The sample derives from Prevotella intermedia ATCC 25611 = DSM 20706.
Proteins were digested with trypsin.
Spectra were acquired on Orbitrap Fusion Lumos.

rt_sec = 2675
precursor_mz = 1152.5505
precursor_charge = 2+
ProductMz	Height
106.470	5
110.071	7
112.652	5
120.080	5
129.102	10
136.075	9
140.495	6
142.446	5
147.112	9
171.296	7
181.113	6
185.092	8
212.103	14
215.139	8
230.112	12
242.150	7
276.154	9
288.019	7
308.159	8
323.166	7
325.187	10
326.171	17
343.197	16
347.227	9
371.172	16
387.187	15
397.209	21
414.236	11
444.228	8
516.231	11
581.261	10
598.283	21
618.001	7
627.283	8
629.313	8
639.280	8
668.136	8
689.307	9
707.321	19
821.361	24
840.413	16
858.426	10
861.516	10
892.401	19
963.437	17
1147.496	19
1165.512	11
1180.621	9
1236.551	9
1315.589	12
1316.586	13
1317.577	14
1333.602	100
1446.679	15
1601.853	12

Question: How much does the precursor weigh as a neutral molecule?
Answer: From (m/z − 1.00728) × 2 we get 2303.086 Da.

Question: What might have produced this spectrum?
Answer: {"QTLASDIEIPAW[+15.9949]AANSQSEEK": "90%"}

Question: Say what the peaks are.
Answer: y12+ = 1333.602 | y7+ = 821.361 | b4-NH3+ = 397.209 | b6-H2O+ = 598.283 | y10-H2O+ = 1147.496 | y6+ = 707.321 | y8+ = 892.401 | b3-NH3+ = 326.171 | y9+ = 963.437 | b3+ = 343.197 | int(PAW[+15.9949]) = 371.172 | b8-H2O+ = 840.413 | y3-H2O+ = 387.187 | y13+ = 1446.679 | b2-H2O+ = 212.103 | y12-NH3+ = 1316.586 | b2+ = 230.112 | y12-H2O+ = 1315.589 | y10+ = 1165.512 | b4+ = 414.236 | b3-H2O+ = 325.187 | y1-H2O+ = 129.102 | b8+ = 858.426 | y2+ = 276.154 | y1+ = 147.112 | y6-H2O+ = 689.307 | y11+ = 1236.551 | int(TL) = 215.139

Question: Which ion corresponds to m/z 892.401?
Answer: Assignment for m/z 892.401: y8+, i.e. the last 8 residues (ANSQSEEK), charge 1+.

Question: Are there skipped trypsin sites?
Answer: Missed cleavages: none.

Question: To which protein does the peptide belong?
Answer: BspA family leucine-rich repeat surface protein (PIOMA14_I_0209, A0A0S3UH81), residues 67 to 87; the same sequence is also encoded elsewhere (other genes: 4).